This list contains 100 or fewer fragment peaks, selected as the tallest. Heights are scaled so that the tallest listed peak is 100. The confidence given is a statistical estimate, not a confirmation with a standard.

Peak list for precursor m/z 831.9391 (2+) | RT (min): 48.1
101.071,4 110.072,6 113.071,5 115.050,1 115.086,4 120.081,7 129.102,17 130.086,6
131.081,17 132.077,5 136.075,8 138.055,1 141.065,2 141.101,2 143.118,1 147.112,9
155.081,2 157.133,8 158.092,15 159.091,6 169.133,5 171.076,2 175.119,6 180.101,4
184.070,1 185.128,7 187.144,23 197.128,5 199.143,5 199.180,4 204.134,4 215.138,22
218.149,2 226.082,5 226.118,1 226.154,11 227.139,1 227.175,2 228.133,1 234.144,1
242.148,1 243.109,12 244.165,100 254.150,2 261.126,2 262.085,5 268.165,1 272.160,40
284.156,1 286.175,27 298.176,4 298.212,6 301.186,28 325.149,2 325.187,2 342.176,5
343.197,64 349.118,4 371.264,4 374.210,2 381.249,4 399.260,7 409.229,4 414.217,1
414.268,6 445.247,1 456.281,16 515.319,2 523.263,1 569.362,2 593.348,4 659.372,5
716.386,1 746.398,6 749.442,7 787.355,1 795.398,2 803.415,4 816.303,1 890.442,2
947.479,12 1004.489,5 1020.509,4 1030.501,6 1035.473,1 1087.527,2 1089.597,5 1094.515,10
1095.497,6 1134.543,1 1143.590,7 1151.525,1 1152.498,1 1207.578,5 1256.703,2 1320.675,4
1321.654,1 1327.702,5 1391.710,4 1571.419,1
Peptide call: [+57.0215]-TIALIM[+15.9949]NSSGSTGLPK (leaning)
Neutral mass: 1661.864 Da
Ions assigned: 244.165: y2 | 343.197: b3 | 272.160: b2 | 129.102: y1-18 | 131.081: a1 | 456.281: b4 | 947.479: y10 | 226.154: y2-18 | 1094.515: y11 | 147.112: y1 | 157.133: internal-IA-28 | 185.128: internal-IA | 1143.590: y12-64 | 746.398: y8 | 414.268: y4 | 130.086: y1-17 | 298.212: internal-IAL | 1004.489: b9 | 659.372: y7 | 1207.578: y12 | 262.085: internal-M[+15.9949]N | 1391.710: y14 | 349.118: internal-M[+15.9949]NS | 1320.675: y13 | 199.180: internal-LI-28 | 515.319: y5 | 374.210: internal-LIM[+15.9949] | 227.175: internal-LI | 325.187: b3-18 | 569.362: b5 | 261.126: internal-IM[+15.9949] | 254.150: b2-18 | 227.139: y2-17 | 445.247: internal-ALIM[+15.9949] | 268.165: internal-GLP

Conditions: Digest: trypsin. Instrument: Q Exactive (fragmentation by HCD).